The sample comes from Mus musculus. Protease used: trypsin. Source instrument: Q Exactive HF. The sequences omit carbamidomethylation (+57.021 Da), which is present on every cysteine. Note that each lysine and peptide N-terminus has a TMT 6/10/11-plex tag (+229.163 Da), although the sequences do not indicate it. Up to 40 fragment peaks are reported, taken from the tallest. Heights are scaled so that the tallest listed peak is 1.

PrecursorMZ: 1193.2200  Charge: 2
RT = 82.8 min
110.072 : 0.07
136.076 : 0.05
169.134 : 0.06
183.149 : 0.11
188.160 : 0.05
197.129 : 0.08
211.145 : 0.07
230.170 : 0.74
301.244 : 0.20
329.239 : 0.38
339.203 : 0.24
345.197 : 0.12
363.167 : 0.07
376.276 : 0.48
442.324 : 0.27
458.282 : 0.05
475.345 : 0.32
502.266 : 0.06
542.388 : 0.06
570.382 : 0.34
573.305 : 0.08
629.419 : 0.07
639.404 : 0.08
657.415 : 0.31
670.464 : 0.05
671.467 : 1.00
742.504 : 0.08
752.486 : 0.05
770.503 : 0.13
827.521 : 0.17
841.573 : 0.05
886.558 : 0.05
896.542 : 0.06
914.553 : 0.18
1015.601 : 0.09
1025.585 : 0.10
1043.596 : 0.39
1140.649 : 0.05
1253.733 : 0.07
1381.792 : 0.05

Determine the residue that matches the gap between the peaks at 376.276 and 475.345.
Here the gap is 99.069, a match for valine (V) with its residue mass of 99.068.

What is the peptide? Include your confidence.
1. VLQSLGSEPIQYAVPVVK (0.98)

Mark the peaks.
136.076 imm Y; 169.134 int VP-28; 183.149 int PI-28; 197.129 int VP; 211.145 int PI; 230.170 intact tag; 301.244 a(1); 329.239 b(1); 339.203 int PIQ; 363.167 int QYA; 376.276 y(1); 442.324 b(2); 475.345 y(2); 502.266 int PIQY; 542.388 a(3); 570.382 b(3); 573.305 int PIQYA; 629.419 a(4); 639.404 b(4)-18; 657.415 b(4); 671.467 y(4); 742.504 a(5); 752.486 b(5)-18; 770.503 b(5); 827.521 b(6); 841.573 y(6); 886.558 a(7); 896.542 b(7)-18; 914.553 b(7); 1015.601 a(8); 1025.585 b(8)-18; 1043.596 b(8); 1140.649 b(9); 1253.733 b(10); 1381.792 b(11)

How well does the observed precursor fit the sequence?
The error is +7.1 ppm relative to the theoretical m/z of 1193.2115.

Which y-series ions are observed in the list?
y1, y2, y4 and y6.